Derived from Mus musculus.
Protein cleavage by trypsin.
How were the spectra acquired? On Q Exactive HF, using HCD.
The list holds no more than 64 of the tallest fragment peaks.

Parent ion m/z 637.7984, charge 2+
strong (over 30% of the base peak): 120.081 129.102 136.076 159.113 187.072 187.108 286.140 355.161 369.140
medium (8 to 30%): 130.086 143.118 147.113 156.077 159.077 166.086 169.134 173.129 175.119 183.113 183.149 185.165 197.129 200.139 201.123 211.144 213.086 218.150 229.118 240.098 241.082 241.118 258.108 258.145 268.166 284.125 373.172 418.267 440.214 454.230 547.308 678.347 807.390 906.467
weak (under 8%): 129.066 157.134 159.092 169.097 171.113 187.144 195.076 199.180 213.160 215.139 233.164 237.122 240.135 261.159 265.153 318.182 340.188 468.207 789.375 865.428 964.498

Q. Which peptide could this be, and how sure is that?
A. [Gln->pyro-Glu]-QEQVEMESLAK - 99%

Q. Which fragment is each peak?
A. 129.102 y(1)-H2O, 130.086 y(1)-NH3, 147.113 y(1), 200.139 y(2)-H2O, 201.123 y(2)-NH3, 213.086 a(2), 218.150 y(2), 241.082 b(2), 265.153 y(5)-H2O++, 369.140 b(3), 418.267 y(4), 440.214 a(4), 468.207 b(4), 547.308 y(5), 678.347 y(6), 789.375 y(7)-H2O, 807.390 y(7), 906.467 y(8)

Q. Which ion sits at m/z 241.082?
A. The peak at m/z 241.082 is assigned to b(2), which represents the first 2 residues (QE), charge 1+.

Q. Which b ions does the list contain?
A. b2, b3 and b4.

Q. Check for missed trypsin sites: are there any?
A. None were missed.